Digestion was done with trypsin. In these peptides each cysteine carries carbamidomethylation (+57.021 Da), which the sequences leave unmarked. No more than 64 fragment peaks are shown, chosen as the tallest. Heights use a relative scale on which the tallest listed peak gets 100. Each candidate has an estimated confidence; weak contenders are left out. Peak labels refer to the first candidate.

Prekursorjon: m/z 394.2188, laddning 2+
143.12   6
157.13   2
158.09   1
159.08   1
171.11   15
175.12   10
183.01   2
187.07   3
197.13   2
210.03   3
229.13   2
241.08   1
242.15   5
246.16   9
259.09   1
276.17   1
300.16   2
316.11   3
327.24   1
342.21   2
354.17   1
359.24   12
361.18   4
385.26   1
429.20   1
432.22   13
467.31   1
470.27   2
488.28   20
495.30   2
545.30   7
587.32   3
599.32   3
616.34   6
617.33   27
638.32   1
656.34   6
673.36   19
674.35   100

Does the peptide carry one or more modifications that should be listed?
No reportable modification.

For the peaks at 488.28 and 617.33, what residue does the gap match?
The gap is 129.05, which matches glutamate (E), residue mass 129.04.

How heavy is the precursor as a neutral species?
786.423 Da, the result of (m/z minus 1.00728) times 2.

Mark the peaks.
* 175.12 = y1+
* 246.16 = y2+
* 359.24 = y3+
* 488.28 = y4+
* 617.33 = y5+
* 674.35 = y6+
* 171.11 = b2+
* 300.16 = b3+
* 429.20 = b4+
* 158.09 = y1-NH3+
* 229.13 = y2-NH3+
* 342.21 = y3-NH3+
* 470.27 = y4-H2O+
* 599.32 = y5-H2O+
* 656.34 = y6-H2O+
* 143.12 = a2+
* 159.08 = GE-CO internal
* 187.07 = GE internal
* 241.08 = EE-H2O internal
* 259.09 = EE internal
* 316.11 = GEE internal

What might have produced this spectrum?
  LGEEIAR [firm]